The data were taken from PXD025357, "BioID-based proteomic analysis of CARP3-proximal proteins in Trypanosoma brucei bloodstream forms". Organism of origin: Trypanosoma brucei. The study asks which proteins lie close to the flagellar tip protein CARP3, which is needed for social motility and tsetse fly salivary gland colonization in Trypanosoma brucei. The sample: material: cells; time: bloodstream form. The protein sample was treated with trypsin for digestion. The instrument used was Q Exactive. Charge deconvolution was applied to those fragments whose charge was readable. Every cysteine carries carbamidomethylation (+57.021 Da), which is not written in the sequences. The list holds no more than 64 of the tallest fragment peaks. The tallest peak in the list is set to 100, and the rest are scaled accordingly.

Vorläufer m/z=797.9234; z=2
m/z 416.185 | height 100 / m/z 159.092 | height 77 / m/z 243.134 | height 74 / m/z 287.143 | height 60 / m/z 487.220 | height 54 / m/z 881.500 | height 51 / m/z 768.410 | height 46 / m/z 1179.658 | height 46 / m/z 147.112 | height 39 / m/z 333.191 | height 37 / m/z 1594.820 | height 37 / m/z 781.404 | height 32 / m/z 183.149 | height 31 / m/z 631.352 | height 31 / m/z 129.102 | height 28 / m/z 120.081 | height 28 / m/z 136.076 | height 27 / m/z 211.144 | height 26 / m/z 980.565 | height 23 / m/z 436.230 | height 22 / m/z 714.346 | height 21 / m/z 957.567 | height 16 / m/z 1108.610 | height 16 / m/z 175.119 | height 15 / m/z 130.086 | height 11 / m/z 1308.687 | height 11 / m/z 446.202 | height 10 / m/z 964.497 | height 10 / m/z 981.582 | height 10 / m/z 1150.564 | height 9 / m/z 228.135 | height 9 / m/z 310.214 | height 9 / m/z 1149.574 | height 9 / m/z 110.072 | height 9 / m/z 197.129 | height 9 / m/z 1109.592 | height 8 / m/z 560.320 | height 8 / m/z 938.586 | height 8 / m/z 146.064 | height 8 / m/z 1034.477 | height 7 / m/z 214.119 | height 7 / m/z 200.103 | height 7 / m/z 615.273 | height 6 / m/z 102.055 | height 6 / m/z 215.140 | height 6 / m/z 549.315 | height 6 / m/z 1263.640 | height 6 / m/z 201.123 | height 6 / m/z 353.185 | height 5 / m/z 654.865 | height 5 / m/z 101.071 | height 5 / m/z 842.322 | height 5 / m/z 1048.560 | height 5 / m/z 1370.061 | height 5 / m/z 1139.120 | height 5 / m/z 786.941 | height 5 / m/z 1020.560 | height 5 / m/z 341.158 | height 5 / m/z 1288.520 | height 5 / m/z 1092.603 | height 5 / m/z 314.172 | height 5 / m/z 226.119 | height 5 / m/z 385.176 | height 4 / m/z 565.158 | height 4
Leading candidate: [Acetyl]-MLEAQVLHANLWK (secure)
Mods: acetylation on the N-terminus | Monoisotopic mass: 1593.8337 Da | Bond coverage: 11 of 12 | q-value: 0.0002 | Stretches of unproven order: M1-L2
Fragment assignments: 101.071 is immonium Q, 102.055 is immonium E, 110.072 is immonium H, 129.102 is y1-H2O, 130.086 is y1-NH3, 146.064 is a1, 147.112 is y1, 159.092 is immonium W, 200.103 is internal AQ, 215.140 is internal LE-CO, 228.135 is internal QV, 243.134 is internal LE, 287.143 is b2, 314.172 is internal LEA, 333.191 is y2, 416.185 is b3, 436.230 is internal LHAN, 487.220 is b4, 560.320 is y4, 615.273 is b5, 631.352 is y5, 654.865 is y11^2, 714.346 is b6, 768.410 is y6, 881.500 is y7, 964.497 is b8, 980.565 is y8, 1108.610 is y9, 1149.574 is b10, 1179.658 is y10, 1308.687 is y11